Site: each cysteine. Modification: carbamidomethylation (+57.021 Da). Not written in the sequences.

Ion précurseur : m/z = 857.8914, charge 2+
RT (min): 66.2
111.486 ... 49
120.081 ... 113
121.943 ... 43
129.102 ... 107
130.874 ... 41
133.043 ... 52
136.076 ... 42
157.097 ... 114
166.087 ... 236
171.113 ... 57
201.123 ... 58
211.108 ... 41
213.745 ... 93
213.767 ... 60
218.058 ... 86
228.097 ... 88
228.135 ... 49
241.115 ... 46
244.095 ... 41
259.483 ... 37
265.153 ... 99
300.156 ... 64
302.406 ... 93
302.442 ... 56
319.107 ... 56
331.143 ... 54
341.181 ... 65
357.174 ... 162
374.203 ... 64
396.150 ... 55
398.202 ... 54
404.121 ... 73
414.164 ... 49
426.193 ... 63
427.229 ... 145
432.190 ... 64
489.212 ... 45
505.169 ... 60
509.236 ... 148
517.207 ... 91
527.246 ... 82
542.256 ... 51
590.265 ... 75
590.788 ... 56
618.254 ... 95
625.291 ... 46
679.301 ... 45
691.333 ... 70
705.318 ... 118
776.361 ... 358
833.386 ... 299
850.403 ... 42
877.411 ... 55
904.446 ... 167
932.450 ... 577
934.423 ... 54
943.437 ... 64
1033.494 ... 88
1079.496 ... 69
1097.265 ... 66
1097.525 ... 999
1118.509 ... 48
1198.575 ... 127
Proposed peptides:
1. ADIGCTPGSGKDYAGVF (0.90)
Modifications: only the fixed ones
Monoisotopic mass: 1713.7668 Da
Mass error: +0.8 ppm
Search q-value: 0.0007
Source protein: Complement C3 (C3, P01024)
Position in protein: 623-639
Protein's organism: Homo sapiens
Observed mass: 1713.768 Da
Peptide ends: one end was not made by the enzyme
Stretches of unproven order: A1-I3, P7-G8, S9-G15
Fragment annotation: 166.087 y1, 265.153 y2, 943.437 y9, 1097.525 y11, 1198.575 y12, 300.156 b3, 357.174 b4, 517.207 b5, 618.254 b6, 1079.496 y11-H2O, 590.788 y12-H2O++, 489.212 a5, 228.135 internal-AGV, 319.107 internal-GCT, 331.143 internal-IGC, 427.229 internal-PGSGK, 432.190 internal-IGCT, 542.256 internal-PGSGKD, 120.081 Imm-F, 133.043 Imm-C(cam), 136.076 Imm-Y

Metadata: The sample derives from Homo sapiens. The sample: material: synovial fluid; clinical group: knee osteoarthritis. Protease used: trypsin. Acquisition details: instrument Q Exactive HF-X, fragmentation HCD.